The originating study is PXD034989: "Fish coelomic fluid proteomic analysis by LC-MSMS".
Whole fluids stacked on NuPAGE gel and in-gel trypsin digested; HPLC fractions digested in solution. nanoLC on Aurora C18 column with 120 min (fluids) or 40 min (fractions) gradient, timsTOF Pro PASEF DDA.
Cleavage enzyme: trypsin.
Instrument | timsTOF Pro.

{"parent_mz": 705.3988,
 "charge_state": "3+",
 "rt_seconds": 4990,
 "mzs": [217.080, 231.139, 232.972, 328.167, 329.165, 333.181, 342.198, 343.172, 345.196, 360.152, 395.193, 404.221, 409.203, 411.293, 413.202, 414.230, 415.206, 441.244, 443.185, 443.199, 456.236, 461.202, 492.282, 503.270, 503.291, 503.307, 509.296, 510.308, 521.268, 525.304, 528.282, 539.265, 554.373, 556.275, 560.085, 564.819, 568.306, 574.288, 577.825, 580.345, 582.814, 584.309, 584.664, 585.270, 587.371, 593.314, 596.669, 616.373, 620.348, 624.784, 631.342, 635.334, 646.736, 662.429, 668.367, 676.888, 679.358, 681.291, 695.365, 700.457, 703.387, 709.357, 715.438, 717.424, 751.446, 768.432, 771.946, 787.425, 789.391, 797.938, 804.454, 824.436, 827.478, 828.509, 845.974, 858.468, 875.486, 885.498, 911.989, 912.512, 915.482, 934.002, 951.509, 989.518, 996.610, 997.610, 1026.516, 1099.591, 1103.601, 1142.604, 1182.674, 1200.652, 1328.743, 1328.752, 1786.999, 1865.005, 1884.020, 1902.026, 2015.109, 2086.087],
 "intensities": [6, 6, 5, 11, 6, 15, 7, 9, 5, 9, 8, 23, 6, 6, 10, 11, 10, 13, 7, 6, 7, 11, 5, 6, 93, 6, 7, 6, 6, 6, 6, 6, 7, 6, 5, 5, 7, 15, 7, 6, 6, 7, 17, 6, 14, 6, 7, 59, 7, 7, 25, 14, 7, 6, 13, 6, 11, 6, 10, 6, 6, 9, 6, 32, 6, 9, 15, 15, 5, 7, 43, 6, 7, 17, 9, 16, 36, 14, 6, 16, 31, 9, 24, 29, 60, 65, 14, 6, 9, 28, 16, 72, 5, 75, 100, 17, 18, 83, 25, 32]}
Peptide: VIDPFTIKPLDASTIVASAR [99%]
Mods: none | Chemical formula: C96H160N24O29 | Calculated monoisotopic mass: 2113.1783 Da | Precursor error: -1.8 ppm | Intensity explained: 48% | Bonds covered: 13 of 19 | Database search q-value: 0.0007 | Order not fixed by the main ion series: P4-F5, T6-I7, L10-D11, A17-R20
Peak annotations: 360.152 -> internal DPF, 404.221 -> y(4)+, 461.202 -> internal DPFT, 503.291 -> y(5)+, 616.373 -> y(6)+, 620.348 -> b(11)++, 717.424 -> y(7)+, 768.432 -> b(7)-H2O+, 771.946 -> y(15)++, 787.425 -> y(8)-NH3+, 797.938 -> b(15)-NH3++, 804.454 -> y(8)+, 858.468 -> y(9)-NH3+, 875.486 -> y(9)+, 885.498 -> y(17)-NH3++, 951.509 -> y(18)++, 1103.601 -> y(11)+, 1200.652 -> y(12)+, 1328.752 -> y(13)+, 1786.999 -> y(17)+, 1884.020 -> y(18)-H2O+, 1902.026 -> y(18)+, 2015.109 -> y(19)+